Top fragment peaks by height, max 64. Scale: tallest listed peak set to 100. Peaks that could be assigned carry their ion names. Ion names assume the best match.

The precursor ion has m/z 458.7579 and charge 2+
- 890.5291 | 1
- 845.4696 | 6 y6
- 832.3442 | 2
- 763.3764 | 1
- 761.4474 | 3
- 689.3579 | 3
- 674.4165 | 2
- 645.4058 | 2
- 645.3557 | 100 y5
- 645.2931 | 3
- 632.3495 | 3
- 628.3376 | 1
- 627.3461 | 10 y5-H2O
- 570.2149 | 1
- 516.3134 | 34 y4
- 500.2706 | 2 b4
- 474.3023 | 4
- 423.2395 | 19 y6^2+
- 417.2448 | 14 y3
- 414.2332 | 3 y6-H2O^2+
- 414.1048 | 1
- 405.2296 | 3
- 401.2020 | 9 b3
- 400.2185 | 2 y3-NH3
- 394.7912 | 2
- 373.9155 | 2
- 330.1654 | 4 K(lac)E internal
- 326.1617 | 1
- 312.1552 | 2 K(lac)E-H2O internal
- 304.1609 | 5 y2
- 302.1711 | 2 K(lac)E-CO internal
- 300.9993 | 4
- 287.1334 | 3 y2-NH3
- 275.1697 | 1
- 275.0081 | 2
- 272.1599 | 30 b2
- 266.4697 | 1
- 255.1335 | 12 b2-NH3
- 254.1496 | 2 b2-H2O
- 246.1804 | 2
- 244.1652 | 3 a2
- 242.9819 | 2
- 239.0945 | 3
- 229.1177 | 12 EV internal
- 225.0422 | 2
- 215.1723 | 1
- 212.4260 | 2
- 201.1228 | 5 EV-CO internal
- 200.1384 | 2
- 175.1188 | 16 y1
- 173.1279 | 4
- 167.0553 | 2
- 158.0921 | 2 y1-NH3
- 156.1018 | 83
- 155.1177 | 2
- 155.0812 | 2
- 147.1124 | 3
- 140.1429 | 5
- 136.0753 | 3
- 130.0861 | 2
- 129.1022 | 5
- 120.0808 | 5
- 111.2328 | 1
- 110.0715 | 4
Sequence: AK(lac)EVLER
Confidence: fairly high
Chemical formula: C39H69N11O14
Theoretical neutral mass: 915.5025 Da
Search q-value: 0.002
Observed mass: 915.501 Da
Stretches of unproven order: none

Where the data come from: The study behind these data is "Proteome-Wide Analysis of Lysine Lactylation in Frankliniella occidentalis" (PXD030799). Species of origin: Frankliniella sp. BIOUG14947-G11. Conditions of this sample: material: whole insect; extract: anti-lactyllysine immunoaffinity enrichment. The digestion used trypsin. MS instrument: Q Exactive HF | fragmentation: HCD.